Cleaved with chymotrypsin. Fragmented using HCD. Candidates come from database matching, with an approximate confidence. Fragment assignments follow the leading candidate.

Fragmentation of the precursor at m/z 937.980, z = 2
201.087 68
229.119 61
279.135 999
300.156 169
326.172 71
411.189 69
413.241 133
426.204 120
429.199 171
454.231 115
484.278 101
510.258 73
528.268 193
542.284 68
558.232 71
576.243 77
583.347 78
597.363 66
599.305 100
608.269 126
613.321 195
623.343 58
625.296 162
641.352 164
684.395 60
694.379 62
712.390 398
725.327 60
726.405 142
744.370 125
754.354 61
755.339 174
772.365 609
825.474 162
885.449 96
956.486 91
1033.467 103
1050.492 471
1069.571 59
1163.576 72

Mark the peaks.
* 201.087 = internal AE
* 229.119 = b(2)
* 279.135 = y(2)
* 300.156 = b(3)
* 326.172 = internal PVE
* 411.189 = b(4)-18
* 413.241 = internal AEVI
* 426.204 = y(3)
* 429.199 = b(4)
* 454.231 = internal PVEQ
* 510.258 = b(5)-18
* 528.268 = b(5)
* 623.343 = b(6)-18
* 625.296 = internal PVEQGN
* 641.352 = b(6)
* 684.395 = a(7)
* 694.379 = b(7)-18
* 712.390 = b(7)
* 725.327 = y(6)
* 825.474 = b(8)
* 1033.467 = y(9)-17
* 1050.492 = y(9)
* 1163.576 = y(10)

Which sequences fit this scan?
EVAEVIALPVEQGNFPY
Match probability: 99%

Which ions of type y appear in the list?
y2, y3, y6, y9 and y10.

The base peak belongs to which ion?
m/z 279.135 corresponds to y(2), i.e. the last 2 residues (PY), charge 1+.